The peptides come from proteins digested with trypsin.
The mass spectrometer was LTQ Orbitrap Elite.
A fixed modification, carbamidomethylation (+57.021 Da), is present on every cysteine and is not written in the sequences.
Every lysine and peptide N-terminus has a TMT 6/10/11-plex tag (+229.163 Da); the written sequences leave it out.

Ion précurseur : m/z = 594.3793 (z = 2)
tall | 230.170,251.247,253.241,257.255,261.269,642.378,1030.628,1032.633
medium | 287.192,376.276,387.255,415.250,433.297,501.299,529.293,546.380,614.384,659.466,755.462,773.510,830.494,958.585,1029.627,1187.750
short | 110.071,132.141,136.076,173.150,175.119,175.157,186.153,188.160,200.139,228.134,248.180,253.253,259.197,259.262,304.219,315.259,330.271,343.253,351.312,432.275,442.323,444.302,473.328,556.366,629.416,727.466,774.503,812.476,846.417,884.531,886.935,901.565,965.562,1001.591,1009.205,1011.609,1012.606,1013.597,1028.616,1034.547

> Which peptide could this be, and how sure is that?
GQNLLGK (prob. 0.99)

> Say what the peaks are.
mz,ion
230.170,cleaved tag
259.197,a1
287.192,b1
376.276,y1
387.255,y5^2
415.250,b2
433.297,y2
501.299,a3
529.293,b3
546.380,y3
614.384,a4
642.378,b4
659.466,y4
727.466,a5
755.462,b5
773.510,y5
812.476,b6
901.565,y6
1187.750,parent

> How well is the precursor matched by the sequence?
By calculation the m/z is 594.3793, which means an error of +0.1 ppm.

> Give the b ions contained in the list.
b1, b2, b3, b4, b5 and b6.

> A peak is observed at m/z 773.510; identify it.
The signal at m/z 773.510 corresponds to y5, namely the last 5 residues (NLLGK), charge 1+.

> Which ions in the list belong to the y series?
y1, y2, y3, y4, y5 and y6.